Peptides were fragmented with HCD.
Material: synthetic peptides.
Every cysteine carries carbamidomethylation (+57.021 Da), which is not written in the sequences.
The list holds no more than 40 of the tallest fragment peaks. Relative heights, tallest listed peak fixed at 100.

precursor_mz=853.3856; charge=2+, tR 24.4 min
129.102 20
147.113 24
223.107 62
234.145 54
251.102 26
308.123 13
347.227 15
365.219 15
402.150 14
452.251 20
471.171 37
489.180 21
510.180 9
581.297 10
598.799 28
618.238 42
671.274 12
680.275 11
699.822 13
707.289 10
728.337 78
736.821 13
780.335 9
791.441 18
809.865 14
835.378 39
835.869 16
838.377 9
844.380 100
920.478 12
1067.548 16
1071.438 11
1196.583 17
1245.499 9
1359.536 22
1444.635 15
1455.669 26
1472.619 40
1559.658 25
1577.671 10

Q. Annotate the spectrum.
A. y1 +K = 147.11, y2 +S = 234.15, y3 +L = 347.23, y7 = 791.44, y8 +E = 920.48, y9 +F = 1067.55, y10 +E = 1196.58, y10^2 = 598.80, y12^2 +SD = 699.82, y13 +G = 1455.67, y13^2 = 728.34, y14^2 +Y = 809.87, b2 +SY = 251.10, b3 +G = 308.12, b5 +SD = 510.18, b9 = 1071.44, b11 +SS = 1245.50, b12 +N = 1359.54, b12^2 = 680.28, b13 +L = 1472.62, b13^2 = 736.82, b14 +S = 1559.66, b14^2 = 780.34, y1-H2O = 129.10, b12-H2O^2 = 671.27, a2 = 223.11, a13 = 1444.64, p-H2O^2 = 844.38

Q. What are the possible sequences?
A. SYGSDEFERSSNLSK
P(correct): 0.99

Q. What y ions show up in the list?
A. y1, y2, y3, y7, y8, y9, y10, y12, y13 and y14.

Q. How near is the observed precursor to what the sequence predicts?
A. -1.4 ppm, based on a calculated m/z of 853.3868.

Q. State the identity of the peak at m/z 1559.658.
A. The peak at m/z 1559.658 belongs to b14, i.e. the first 14 residues (SYGSDEFERSSNLS), charge 1+.

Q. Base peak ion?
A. m/z 844.380 is assigned as p-H2O^2, that is, the whole peptide after loss of water.